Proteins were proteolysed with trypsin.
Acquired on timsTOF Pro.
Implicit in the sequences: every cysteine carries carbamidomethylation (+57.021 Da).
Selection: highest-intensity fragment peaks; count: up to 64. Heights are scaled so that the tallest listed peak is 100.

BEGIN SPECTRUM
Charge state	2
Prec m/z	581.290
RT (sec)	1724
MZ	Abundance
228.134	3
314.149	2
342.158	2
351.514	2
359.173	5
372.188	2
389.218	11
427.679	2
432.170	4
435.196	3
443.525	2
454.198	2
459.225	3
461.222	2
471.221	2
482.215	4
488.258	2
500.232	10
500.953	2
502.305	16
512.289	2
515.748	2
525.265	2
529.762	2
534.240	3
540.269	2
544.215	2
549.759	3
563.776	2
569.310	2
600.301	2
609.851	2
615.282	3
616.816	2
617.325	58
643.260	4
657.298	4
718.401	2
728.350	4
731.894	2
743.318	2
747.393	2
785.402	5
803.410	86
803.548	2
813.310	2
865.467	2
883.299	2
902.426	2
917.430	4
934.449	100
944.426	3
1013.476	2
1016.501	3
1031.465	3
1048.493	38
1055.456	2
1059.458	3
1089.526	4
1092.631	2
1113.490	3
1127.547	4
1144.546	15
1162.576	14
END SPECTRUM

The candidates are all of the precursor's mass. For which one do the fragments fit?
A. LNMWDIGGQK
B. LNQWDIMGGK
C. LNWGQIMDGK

It is A, LNMWDIGGQK.

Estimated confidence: secure
Marked peaks:
389.22  y4
502.31  y5
617.33  y6
803.41  y7
934.45  y8
1048.49  y9
228.13  b2
359.17  b3
372.19  y4-NH3
600.30  y6-NH3
785.40  y7-H2O
917.43  y8-NH3
1031.47  y9-NH3
515.75  y9-H2O++
643.26  b5-NH3
432.17  int. NMW